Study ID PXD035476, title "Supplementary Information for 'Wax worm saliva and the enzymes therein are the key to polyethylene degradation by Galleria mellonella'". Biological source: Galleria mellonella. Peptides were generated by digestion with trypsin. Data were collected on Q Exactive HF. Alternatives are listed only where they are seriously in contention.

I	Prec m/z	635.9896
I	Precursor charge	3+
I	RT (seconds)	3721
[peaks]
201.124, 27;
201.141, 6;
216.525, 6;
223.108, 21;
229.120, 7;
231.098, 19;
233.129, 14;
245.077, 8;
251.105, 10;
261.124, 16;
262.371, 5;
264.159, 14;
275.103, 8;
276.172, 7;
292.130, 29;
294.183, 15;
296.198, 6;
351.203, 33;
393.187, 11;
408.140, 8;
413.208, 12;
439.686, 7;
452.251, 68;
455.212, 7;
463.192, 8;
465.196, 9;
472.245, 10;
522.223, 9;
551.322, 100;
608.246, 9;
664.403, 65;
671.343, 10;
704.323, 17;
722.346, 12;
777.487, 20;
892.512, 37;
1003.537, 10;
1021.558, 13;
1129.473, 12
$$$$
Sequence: YQTELSYEDLIVTGFK (confident, 99%)
Mods: none
Formula: C88H132N18O29
Calculated monoisotopic mass: 1904.9408 Da
Precursor error: +3.3 ppm
Explained intensity: 79%
Bonds covered: 11 of 15
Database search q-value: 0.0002
Source protein: Juvenile hormone-binding protein-like (LOC113509632, A0A6J1W7P3)
Protein positions: 72-87
Precursor neutral mass: 1904.947 Da
Residues whose order the peaks leave open: Y1-Q2, T3-E4, L5-S6, F15-K16
Assignments: [(294.183, "y2"), (351.203, "y3"), (452.251, "y4"), (551.322, "y5"), (664.403, "y6"), (777.487, "y7"), (892.512, "y8"), (1021.558, "y9"), (292.130, "b2"), (522.223, "b4"), (722.346, "b6"), (1129.473, "b9"), (276.172, "y2-H2O"), (1003.537, "y9-H2O"), (275.103, "b2-NH3"), (704.323, "b6-H2O"), (201.124, "internal LS"), (223.108, "internal SY-CO"), (229.120, "internal DL"), (231.098, "internal TE"), (245.077, "internal ED"), (251.105, "internal SY"), (408.140, "internal YED")]